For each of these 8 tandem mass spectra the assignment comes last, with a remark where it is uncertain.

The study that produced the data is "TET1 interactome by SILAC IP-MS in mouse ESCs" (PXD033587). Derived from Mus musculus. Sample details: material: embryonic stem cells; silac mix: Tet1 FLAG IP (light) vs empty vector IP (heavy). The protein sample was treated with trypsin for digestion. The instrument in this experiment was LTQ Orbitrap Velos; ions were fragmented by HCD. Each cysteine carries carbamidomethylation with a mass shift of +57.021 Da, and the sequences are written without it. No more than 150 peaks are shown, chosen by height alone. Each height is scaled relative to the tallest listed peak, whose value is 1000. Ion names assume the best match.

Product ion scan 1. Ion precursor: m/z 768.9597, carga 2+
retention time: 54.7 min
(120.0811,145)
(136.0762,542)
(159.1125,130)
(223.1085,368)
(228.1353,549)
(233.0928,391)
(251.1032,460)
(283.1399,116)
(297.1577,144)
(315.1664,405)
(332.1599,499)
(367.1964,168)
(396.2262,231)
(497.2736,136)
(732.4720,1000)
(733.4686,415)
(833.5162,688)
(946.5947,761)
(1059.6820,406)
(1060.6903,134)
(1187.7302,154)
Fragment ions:
m/z 732.4720: y7
m/z 833.5162: y8
m/z 946.5947: y9
m/z 1059.6820: y10
m/z 1187.7302: y11
m/z 251.1032: b2
m/z 233.0928: b2-18
m/z 332.1599: b3-18
m/z 223.1085: a2
m/z 228.1353: int(VQ)
m/z 283.1399: int(PAN)
m/z 315.1664: int(SVQ)
m/z 136.0762: imm(Y)
m/z 733.4686: y7 M+1
m/z 1060.6903: y10 M+1
Proposed sequence: YSVQLLTPANLLAK[+6.0201] [probable, 90%]

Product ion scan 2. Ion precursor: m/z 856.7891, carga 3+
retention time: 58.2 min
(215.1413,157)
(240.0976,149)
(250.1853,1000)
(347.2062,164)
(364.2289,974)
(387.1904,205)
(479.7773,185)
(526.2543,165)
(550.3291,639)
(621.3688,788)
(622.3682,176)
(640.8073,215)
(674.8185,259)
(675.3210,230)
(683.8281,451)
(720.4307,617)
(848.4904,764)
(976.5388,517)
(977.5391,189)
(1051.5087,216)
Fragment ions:
m/z 250.1853: y2
m/z 364.2289: y3
m/z 550.3291: y5
m/z 621.3688: y6
m/z 720.4307: y7
m/z 848.4904: y8
m/z 976.5388: y9
m/z 387.1904: b4
m/z 1051.5087: b10
m/z 526.2543: b10^2
m/z 683.8281: b13^2
m/z 347.2062: y3-17
m/z 479.7773: y9-18^2
m/z 674.8185: b13-18^2
m/z 215.1413: int(LT)
m/z 622.3682: y6 M+1
m/z 675.3210: b13-18^2 M+1
m/z 977.5391: y9 M+1
Proposed sequence: DGLTQADK[+6.0201]DTLDSLLQQVASVNPK[+6.0201] [probable, 90%]

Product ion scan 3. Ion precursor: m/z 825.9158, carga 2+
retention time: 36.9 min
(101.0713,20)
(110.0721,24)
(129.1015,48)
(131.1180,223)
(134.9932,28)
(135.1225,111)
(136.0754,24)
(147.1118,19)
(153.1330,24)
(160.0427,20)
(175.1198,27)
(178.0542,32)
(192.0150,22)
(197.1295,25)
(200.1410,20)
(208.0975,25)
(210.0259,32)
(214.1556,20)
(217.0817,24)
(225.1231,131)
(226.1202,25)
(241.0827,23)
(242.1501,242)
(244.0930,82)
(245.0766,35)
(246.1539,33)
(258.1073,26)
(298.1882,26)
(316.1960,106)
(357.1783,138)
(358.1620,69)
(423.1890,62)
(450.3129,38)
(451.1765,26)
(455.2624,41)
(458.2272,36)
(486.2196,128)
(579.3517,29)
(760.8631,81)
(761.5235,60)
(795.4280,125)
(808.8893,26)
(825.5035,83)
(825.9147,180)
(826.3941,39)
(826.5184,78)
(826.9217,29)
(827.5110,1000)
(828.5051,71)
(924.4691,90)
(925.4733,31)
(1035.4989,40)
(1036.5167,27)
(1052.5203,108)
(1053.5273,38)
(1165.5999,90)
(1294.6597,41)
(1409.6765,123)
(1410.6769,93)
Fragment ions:
m/z 153.1330: y1
m/z 316.1960: y2
m/z 450.3129: y3
m/z 579.3517: y4
m/z 795.4280: y6
m/z 924.4691: y7
m/z 1052.5203: y8
m/z 1165.5999: y9
m/z 1294.6597: y10
m/z 1409.6765: y11
m/z 242.1501: b2
m/z 357.1783: b3
m/z 486.2196: b4
m/z 135.1225: y1-18
m/z 298.1882: y2-18
m/z 1035.4989: y8-17
m/z 760.8631: y12-17^2
m/z 225.1231: b2-17
m/z 214.1556: a2
m/z 458.2272: a4
m/z 825.9147: prec^2
m/z 217.0817: int(ES)
m/z 244.0930: int(QD)
m/z 245.0766: int(DE)
m/z 258.1073: int(QE)
m/z 358.1620: int(DEL)
m/z 101.0713: imm(Q)
m/z 136.0754: imm(Y)
m/z 925.4733: y7 M+1
m/z 1053.5273: y8 M+1
m/z 1410.6769: y11 M+1
Proposed sequence: LQDELQESEEK[+6.0201]YK[+6.0201] [secure, 99%]

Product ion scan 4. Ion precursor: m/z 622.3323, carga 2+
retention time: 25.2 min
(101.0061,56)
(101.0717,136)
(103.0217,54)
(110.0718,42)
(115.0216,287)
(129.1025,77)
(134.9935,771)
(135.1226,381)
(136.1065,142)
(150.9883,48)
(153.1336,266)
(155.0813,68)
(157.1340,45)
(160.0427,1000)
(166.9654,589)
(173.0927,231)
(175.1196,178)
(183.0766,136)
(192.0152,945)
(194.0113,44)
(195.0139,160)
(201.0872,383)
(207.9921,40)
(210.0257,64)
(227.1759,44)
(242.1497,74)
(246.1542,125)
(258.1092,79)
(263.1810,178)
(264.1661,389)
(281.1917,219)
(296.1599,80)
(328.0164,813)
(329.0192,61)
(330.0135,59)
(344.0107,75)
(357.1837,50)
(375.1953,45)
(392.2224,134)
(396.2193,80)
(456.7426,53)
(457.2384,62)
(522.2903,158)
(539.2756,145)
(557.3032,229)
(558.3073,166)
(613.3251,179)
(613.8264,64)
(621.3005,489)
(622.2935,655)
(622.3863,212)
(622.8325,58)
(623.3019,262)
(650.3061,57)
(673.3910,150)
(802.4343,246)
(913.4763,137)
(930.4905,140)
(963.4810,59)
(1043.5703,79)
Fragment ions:
m/z 153.1336: y1
m/z 281.1917: y2
m/z 539.2756: y4
m/z 673.3910: y5
m/z 802.4343: y6
m/z 930.4905: y7
m/z 1043.5703: y8
m/z 522.2903: y8^2
m/z 201.0872: b2
m/z 963.4810: b8
m/z 135.1226: y1-18
m/z 136.1065: y1-17
m/z 263.1810: y2-18
m/z 264.1661: y2-17
m/z 392.2224: y3-18
m/z 913.4763: y7-17
m/z 456.7426: y7-18^2
m/z 457.2384: y7-17^2
m/z 183.0766: b2-18
m/z 296.1599: b3-18
m/z 173.0927: a2
m/z 613.3251: prec-18^2
m/z 101.0717: imm(Q)
m/z 613.8264: prec-18^2 M+1
Proposed sequence: EALQEK[+6.0201]EEQK[+6.0201] [secure, 99%]

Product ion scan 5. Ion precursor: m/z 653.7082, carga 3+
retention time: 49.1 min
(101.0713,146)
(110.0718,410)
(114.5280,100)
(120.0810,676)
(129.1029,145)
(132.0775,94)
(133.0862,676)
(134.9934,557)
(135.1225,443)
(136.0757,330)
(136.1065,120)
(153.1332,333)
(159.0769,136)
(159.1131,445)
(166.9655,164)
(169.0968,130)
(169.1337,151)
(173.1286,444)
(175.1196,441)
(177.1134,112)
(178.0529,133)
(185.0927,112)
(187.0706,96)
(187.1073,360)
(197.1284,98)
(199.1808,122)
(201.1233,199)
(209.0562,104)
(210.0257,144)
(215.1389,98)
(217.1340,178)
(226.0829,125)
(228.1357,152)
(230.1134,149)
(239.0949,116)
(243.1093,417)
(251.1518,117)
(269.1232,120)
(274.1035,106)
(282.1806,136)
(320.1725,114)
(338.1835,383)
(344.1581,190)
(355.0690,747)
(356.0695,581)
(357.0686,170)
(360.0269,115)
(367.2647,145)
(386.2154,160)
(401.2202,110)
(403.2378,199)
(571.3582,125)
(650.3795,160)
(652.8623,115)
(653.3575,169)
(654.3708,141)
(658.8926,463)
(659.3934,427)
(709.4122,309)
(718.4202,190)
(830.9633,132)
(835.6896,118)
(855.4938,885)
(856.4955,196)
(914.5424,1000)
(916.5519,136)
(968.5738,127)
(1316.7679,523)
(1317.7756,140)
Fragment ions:
m/z 153.1332: y1
m/z 367.2647: y3
m/z 571.3582: y5
m/z 718.4202: y6
m/z 914.5424: y8
m/z 1316.7679: y12
m/z 658.8926: y12^2
m/z 709.4122: y13^2
m/z 187.1073: b2
m/z 135.1225: y1-18
m/z 136.1065: y1-17
m/z 650.3795: y12-17^2
m/z 169.0968: b2-18
m/z 282.1806: b3-18
m/z 159.1131: a2
m/z 269.1232: int(PGN)
m/z 344.1581: int(NQT)
m/z 401.2202: int(PVFG)
m/z 403.2378: int(PGNK[+6.0201])
m/z 101.0713: imm(Q)
m/z 120.0810: imm(F)
m/z 659.3934: y12^2 M+1
m/z 1317.7756: y12 M+1
Proposed sequence: VSINQTPGNK[+6.0201]PVFGFTIK[+6.0201] [probable, 90%]

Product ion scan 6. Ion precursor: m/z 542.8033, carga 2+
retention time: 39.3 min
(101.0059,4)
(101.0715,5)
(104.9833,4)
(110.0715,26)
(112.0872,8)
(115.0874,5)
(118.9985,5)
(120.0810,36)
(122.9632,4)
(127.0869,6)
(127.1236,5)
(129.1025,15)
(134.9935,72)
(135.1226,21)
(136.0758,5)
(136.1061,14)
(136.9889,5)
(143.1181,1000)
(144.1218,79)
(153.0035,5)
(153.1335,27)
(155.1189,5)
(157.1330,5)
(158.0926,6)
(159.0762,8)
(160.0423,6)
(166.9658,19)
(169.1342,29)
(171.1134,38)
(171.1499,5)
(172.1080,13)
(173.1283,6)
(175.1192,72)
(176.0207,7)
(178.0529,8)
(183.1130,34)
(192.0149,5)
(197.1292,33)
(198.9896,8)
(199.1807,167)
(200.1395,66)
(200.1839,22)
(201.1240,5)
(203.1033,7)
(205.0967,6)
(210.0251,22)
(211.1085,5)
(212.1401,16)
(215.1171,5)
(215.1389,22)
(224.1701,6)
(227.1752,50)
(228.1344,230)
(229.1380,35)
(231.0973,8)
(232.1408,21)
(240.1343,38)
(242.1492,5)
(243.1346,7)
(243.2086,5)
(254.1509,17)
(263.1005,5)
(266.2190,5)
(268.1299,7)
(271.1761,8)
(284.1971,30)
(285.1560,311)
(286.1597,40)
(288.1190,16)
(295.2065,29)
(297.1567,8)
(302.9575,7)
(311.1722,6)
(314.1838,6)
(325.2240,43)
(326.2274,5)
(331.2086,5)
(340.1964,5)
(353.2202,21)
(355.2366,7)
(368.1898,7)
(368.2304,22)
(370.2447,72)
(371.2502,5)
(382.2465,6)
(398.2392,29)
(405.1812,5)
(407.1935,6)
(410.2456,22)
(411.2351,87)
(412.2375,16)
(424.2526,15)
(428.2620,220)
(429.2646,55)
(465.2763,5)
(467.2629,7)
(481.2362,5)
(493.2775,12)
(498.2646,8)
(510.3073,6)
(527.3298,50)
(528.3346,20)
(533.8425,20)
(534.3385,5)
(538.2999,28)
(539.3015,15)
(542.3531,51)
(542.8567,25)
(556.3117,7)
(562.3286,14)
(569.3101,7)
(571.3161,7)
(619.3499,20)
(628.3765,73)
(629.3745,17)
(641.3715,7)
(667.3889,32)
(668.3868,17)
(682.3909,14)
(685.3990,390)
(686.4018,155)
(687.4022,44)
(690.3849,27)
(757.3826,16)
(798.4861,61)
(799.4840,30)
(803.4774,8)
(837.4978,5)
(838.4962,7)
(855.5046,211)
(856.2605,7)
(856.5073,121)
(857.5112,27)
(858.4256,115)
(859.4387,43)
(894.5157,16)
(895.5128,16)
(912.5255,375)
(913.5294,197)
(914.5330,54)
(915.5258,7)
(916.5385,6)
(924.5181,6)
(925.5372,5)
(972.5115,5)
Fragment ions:
m/z 153.1335: y1
m/z 224.1701: y2
m/z 295.2065: y3
m/z 424.2526: y4
m/z 571.3161: y5
m/z 757.3826: y7
m/z 858.4256: y8
m/z 227.1752: b2
m/z 135.1226: y1-18
m/z 136.1061: y1-17
m/z 199.1807: a2
m/z 120.0810: imm(F)
m/z 200.1839: a2 M+1
Proposed sequence: IITEGFEAAK[+6.0201] [favoured, 65%]

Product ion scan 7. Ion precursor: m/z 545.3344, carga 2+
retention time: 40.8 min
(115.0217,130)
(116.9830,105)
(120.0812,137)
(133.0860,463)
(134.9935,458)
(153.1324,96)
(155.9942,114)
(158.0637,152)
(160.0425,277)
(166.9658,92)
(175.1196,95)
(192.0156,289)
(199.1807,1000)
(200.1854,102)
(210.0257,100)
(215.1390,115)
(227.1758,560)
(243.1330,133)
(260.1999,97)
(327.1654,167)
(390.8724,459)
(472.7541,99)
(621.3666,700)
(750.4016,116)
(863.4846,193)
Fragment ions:
m/z 153.1324: y1
m/z 621.3666: y6
m/z 750.4016: y7
m/z 863.4846: y8
m/z 227.1758: b2
m/z 199.1807: a2
m/z 215.1390: int(LE-28)
m/z 243.1330: int(LE)
m/z 327.1654: int(PTQ)
m/z 200.1854: a2 M+1
Proposed sequence: LLLEPTQAAK[+6.0201] [favoured, 80%]

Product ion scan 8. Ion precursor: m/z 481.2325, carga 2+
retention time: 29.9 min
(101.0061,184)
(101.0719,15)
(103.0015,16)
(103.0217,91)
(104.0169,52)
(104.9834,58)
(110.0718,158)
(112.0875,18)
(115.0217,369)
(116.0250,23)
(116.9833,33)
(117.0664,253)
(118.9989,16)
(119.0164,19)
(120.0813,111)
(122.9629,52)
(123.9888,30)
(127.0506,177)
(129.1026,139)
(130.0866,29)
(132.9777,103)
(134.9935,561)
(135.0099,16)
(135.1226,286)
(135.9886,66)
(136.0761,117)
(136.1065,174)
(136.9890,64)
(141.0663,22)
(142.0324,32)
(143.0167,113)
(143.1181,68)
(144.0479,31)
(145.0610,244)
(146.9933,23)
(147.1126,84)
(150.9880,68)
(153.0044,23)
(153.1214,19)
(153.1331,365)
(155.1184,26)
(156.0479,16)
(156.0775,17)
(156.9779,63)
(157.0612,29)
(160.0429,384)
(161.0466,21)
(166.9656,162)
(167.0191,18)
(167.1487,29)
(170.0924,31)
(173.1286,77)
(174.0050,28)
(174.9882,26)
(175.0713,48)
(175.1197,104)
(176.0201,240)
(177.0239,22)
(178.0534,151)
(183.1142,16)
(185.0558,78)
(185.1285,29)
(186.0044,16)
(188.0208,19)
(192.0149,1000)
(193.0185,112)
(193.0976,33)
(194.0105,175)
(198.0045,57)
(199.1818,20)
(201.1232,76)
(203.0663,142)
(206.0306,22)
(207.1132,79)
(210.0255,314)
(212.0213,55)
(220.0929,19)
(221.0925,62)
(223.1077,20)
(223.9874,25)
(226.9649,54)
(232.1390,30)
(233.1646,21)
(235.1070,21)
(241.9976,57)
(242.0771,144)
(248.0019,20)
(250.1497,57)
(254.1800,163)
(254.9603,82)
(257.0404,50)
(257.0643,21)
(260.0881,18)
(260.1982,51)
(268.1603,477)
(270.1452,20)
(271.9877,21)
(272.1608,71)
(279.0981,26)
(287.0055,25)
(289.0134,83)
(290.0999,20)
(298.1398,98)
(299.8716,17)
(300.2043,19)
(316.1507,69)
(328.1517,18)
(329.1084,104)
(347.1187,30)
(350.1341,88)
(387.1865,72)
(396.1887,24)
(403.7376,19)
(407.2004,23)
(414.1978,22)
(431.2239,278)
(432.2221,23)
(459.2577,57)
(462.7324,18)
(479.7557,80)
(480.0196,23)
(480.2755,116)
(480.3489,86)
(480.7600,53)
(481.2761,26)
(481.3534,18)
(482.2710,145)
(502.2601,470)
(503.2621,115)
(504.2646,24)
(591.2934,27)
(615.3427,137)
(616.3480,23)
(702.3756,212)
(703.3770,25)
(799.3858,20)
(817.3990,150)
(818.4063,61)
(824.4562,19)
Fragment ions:
m/z 153.1331: y1
m/z 268.1603: y2
m/z 431.2239: y3
m/z 502.2601: y4
m/z 615.3427: y5
m/z 702.3756: y6
m/z 817.3990: y7
m/z 145.0610: b2
m/z 260.0881: b3
m/z 347.1187: b4
m/z 135.1226: y1-18
m/z 136.1065: y1-17
m/z 250.1497: y2-18
m/z 414.1978: y3-17
m/z 799.3858: y7-18
m/z 127.0506: b2-18
m/z 242.0771: b3-18
m/z 329.1084: b4-18
m/z 117.0664: a2
m/z 272.1608: int(SIA)
m/z 290.0999: int(SDS)
m/z 298.1398: int(DSI-18)
m/z 316.1507: int(DSI)
m/z 350.1341: int(AYD)
m/z 387.1865: int(DSIA)
m/z 136.0761: imm(Y)
m/z 503.2621: y4 M+1
m/z 504.2646: y4 M+2
m/z 616.3480: y5 M+1
m/z 703.3770: y6 M+1
m/z 818.4063: y7 M+1
Proposed sequence: GSDSIAYDK[+6.0201] [secure, 99%]